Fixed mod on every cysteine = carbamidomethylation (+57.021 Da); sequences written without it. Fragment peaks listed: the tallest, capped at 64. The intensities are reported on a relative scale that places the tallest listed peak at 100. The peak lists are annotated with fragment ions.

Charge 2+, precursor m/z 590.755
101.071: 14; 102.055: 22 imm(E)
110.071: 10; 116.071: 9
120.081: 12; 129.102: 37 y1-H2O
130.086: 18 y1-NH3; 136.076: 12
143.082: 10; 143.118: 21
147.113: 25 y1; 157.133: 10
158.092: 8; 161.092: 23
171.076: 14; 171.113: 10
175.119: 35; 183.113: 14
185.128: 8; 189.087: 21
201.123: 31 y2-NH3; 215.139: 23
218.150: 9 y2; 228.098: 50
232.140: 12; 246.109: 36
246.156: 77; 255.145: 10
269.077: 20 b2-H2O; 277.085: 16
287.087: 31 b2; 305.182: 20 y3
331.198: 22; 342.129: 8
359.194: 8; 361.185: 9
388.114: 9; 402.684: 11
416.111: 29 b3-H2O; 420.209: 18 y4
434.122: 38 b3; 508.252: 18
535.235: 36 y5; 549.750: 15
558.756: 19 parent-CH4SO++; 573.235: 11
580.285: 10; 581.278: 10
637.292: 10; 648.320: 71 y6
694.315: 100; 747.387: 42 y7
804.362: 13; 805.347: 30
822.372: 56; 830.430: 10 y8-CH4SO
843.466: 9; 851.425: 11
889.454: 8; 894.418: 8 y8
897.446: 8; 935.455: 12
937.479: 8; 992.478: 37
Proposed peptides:
1. [+27.9949]-EEM[+15.9949]VLDDSAK (highly likely)
Elemental formula: C47H77N11O22S | Calculated monoisotopic mass: 1179.4965 Da | Explained intensity: 35% | Species: Mus musculus | Stretches of unproven order: E1-E2

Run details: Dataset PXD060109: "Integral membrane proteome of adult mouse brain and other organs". This sample is of Mus musculus origin. Experimental condition: genotype: wild type; material: skeletal muscle; extract: integral membrane fraction (carbonate-extracted); time: adult. The peptides result from digestion with trypsin.